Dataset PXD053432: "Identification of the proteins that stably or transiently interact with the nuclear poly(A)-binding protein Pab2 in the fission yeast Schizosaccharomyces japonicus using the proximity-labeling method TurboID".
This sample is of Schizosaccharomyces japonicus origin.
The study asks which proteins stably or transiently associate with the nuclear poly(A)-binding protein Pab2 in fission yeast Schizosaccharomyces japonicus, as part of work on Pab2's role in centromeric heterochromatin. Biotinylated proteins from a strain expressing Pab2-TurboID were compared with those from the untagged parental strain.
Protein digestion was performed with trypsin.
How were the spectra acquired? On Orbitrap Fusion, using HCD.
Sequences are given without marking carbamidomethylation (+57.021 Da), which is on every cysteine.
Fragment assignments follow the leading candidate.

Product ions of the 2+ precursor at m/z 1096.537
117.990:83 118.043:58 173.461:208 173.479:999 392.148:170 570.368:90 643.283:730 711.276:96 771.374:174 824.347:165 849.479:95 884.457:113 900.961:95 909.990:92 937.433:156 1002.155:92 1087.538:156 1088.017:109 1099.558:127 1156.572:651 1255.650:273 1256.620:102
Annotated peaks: 643.283 [y5] | 771.374 [y6] | 884.457 [y7] | 1099.558 [y10] | 1156.572 [y11] | 1255.650 [y12] | 900.961 [y17^2] | 392.148 [b3] | 824.347 [b7] | 937.433 [b8] | 1087.538 [prec-H2O^2] | 1088.017 [prec-NH3^2]
Proposed sequence: FEDIDGFLVGGASLKPEFHN
Estimated confidence: 90%
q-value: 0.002
From protein: Triosephosphate isomerase (tpi1, B6K664)
Protein's organism: Schizosaccharomyces japonicus
Peptide ends: one end was not made by the enzyme
Order not shown by the fragments: F1-D3, I4-F7, G11-S13, P16-N20